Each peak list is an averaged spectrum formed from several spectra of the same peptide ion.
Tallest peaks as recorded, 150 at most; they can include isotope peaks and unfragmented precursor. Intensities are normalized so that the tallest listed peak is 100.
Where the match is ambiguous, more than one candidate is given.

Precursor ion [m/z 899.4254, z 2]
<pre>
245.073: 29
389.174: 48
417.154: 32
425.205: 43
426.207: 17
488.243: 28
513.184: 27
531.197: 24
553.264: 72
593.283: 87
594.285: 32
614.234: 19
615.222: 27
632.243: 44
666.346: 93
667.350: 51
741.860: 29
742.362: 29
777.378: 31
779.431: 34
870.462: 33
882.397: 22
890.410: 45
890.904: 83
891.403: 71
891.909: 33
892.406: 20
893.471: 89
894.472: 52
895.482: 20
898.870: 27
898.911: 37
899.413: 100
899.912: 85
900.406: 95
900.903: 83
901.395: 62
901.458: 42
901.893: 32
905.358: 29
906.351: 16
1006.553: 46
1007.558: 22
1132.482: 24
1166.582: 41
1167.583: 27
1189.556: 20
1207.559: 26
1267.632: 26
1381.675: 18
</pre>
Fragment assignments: y3 +SYR (425.205); y4 +Q (553.264); y5 +L (666.346); y6 +I (779.431); y7 +N (893.471); y8 +I (1006.553); y9 +C[Carbamidomethyl] (1166.582); y10 +T (1267.632); y11 +N (1381.675); y12(2+) +T (741.860); y13(2+) +A (777.378); b2 +DE (245.073); b4 +AT (417.154); b5 +N (531.197); b6 +T (632.243); b8 +C[Carbamidomethyl]I (905.358); b10 +NI (1132.482); b5-H2O (513.184); b6-H2O (614.234); b6-NH3 (615.222); precursor-H2O(2+) (890.410); precursor-NH3(2+) (890.904); precursor(2+) (899.413); y3 13C (426.207); y5 13C (667.350); y12(2+) 13C (742.362); precursor-NH3(2+) 13C (891.403); precursor-NH3(2+) 13C2 (891.909); precursor-NH3(2+) 13C3 (892.406); y7 13C (894.472); y7 13C2 (895.482); precursor(2+) 13C (899.912); precursor(2+) 13C2 (900.406); precursor(2+) 13C3 (900.903); b8 13C (906.351); y8 13C (1007.558); y9 13C (1167.583)
Putative peptide: DEATNTC[Carbamidomethyl]INILQSYR
Match probability: 0.99
Modifications: carbamidomethylation on C7
Molecular formula: C74H120N22O28S
Monoisotopic mass: 1796.8363 Da
Matched intensity: 77%
Bond coverage: 11 of 14
Order not fixed by the main ion series: D1-E2, S13-R15

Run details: Species of origin: Zea mays. Fragmentation type: CID.